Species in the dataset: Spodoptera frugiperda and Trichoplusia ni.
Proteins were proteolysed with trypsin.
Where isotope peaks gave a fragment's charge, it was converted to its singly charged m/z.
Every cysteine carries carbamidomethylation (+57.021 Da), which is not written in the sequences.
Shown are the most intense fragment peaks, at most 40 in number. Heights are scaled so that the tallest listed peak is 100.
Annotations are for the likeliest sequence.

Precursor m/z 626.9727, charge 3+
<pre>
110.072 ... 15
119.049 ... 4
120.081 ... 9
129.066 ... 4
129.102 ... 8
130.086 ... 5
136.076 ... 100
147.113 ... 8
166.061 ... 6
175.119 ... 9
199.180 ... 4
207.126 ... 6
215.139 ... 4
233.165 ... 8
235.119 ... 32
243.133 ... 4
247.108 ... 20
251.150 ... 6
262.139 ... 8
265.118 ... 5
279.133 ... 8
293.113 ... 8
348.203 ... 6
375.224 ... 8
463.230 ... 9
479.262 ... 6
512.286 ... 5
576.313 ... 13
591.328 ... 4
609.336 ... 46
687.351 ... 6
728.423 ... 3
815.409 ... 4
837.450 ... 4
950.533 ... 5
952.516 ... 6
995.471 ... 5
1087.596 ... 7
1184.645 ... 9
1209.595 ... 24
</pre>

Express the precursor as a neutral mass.
1877.896 Da, obtained as 3 × (m/z − 1.00728).

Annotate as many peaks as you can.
{"y1": 147.113, "y2": 262.139, "y3": 375.224, "y4": 512.286, "y5": 609.336, "y7": 837.450, "y8": 950.533, "y9": 1087.596, "y10": 1184.645, "y1-H2O": 129.102, "y1-NH3": 130.086, "y5-H2O": 591.328, "a2": 247.108, "internal PH-CO": 207.126, "internal PH": 235.119, "internal HL": 251.150, "internal YE-CO": 265.118, "internal YE": 293.113, "internal PHL": 348.203, "internal LDPH": 463.230, "internal HLLD": 479.262, "internal PHLLD": 576.313, "imm(H)": 110.072, "imm(Y)": 136.076}

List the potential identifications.
[Gln->pyro-Glu]-QYYEQPHLLDPHLDK - secure

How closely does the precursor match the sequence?
Error +0.8 ppm vs. calculated m/z 626.9722.

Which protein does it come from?
Tubulin-specific chaperone D (LOC118268415, A0A9R0F6J7, Spodoptera frugiperda), residues 61 to 75 (shared; other genes: 2).